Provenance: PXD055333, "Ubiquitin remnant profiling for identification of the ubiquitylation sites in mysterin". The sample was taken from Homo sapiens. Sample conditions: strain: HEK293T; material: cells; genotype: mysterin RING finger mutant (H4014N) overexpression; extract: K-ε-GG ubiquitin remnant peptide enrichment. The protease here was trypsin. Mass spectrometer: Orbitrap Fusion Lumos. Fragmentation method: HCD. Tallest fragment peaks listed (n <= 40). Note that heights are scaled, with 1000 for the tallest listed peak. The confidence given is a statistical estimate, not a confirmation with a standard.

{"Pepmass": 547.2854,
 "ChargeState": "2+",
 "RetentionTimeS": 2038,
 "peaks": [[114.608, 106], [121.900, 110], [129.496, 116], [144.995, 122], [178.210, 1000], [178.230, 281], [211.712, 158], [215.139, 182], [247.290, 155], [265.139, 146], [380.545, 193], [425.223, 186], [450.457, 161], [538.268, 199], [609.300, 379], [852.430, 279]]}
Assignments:
* 538.268 = y4
* 609.300 = y5 +A
* 215.139 = a2
Suggested sequence: LEK(gg)AYEAR (prob. 0.90)
Mods: a diglycine remnant of ubiquitin on K3; Molecular formula: C47H76N14O16; Precursor error: -0.1 ppm; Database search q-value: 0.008; Protein: ATP-dependent DNA helicase Q1 (RECQL, P46063); Taxon: Homo sapiens; Measured neutral mass: 1092.556 Da; Order not fixed by the main ion series: L1-K3, Y5-R8